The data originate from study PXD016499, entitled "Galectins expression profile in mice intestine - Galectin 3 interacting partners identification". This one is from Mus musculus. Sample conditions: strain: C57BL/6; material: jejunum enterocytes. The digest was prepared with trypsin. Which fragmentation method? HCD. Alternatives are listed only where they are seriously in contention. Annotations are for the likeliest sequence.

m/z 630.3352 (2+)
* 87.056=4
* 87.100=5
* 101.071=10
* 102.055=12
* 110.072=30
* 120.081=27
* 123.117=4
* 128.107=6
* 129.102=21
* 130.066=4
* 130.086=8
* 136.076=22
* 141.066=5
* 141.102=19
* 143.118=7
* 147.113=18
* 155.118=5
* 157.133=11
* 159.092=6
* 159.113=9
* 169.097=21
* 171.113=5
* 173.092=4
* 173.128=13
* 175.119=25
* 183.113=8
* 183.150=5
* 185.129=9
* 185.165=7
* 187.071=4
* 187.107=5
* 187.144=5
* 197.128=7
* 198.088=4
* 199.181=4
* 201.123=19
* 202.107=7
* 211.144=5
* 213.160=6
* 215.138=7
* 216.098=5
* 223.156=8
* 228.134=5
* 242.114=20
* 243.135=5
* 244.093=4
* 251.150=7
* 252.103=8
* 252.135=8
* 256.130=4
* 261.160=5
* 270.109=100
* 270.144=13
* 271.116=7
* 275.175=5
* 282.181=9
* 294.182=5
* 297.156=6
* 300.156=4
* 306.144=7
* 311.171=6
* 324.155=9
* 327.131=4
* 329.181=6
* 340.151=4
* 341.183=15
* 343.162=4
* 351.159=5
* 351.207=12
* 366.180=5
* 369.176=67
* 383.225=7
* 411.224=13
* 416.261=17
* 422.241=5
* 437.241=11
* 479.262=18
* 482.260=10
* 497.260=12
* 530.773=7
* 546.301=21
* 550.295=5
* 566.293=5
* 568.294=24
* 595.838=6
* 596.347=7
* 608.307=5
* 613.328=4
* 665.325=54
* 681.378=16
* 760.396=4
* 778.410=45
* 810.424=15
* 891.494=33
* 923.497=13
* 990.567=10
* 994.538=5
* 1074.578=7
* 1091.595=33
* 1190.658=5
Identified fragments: y1 147.11, y2 294.18, y3 351.21, y4 422.24, y5 479.26, y6 608.31, y7 665.33, y8 778.41, y9 891.49, y10 990.57, b2 270.11, b3 369.18, b4 482.26, y1-18 129.10, y1-17 130.09, y8-18 760.40, y9-18^2+ 437.24, a2 242.11, a3 341.18, internal IG-28 143.12, internal IG 171.11, internal VL-28 185.17, internal GE 187.07, internal VL 213.16, internal GEG 244.09, internal IGE 300.16, immonium N 87.06, immonium E 102.06, immonium F 120.08
Shortlist:
* (+26)-ENVLIGEGAGFK	0.90
Mods: an acetaldehyde adduct on the N-terminus
Precursor mass error: +0.1 ppm
Backbone bonds with an ion: 10 of 11
Protein: Medium-chain specific acyl-CoA dehydrogenase, mitochondrial (Acadm, P45952)
Residues: 260-271
Taxon: Mus musculus
Order taken from the database: E1-N2